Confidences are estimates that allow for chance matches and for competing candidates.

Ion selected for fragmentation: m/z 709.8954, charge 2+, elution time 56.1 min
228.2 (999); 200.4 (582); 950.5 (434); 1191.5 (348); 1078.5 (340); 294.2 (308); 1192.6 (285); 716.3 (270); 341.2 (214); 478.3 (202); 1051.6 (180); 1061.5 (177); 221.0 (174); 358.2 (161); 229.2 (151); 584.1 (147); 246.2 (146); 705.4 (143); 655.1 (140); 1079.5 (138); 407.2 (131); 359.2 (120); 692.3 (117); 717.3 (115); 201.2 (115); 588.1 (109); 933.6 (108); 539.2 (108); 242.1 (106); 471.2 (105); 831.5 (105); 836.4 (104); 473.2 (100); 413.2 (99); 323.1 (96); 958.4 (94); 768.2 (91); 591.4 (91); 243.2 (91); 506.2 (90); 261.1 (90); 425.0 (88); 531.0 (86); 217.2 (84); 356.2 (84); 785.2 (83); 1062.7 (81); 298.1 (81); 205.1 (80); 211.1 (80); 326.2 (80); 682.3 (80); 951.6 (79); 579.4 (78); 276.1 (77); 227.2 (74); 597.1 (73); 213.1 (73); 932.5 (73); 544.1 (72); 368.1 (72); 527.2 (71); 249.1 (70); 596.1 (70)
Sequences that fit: {"NIIQNMNLAIFK": 0.99}
Modified residues: none | Chemical formula: C64H107N17O17S | Mass error: +0.8 ppm | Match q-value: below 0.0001 | Protein match: Sporulation kinase E (kinE, O31661) | Position in protein: 485-496 | Protein's organism: Bacillus subtilis | Observed mass: 1417.776 Da | Order taken from the database: N1-I2, F11-K12
Peak assignments: {"b2-NH3+": 211.1, "b2+": 228.2, "y2-H2O+": 276.1, "y2+": 294.2, "b3-H2O+": 323.1, "b3+": 341.2, "y3+": 407.2, "y4+": 478.3, "y5+": 591.4, "y6+": 705.4, "y7+": 836.4, "y8-H2O+": 932.5, "y8+": 950.5, "y8+ isotope": 951.6, "y9-NH3+": 1061.5, "y9-NH3+ isotope": 1062.7, "y9+": 1078.5, "y9+ isotope": 1079.5, "y10+": 1191.5, "y10+ isotope": 1192.6}

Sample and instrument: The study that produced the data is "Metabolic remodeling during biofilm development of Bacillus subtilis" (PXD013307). The sample derives from Bacillus subtilis subsp. subtilis NCIB 3610 = ATCC 6051 = DSM 10. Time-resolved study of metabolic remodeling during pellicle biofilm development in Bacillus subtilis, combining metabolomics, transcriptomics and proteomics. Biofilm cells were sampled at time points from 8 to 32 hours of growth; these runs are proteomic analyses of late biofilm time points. Conditions of this sample: strain: NCIB 3610; material: pellicle biofilm cells; time: 32 h. Enzyme: trypsin. Fragmentation by HCD. Fragments were measured at unit resolution, so match them within 0.5 m/z.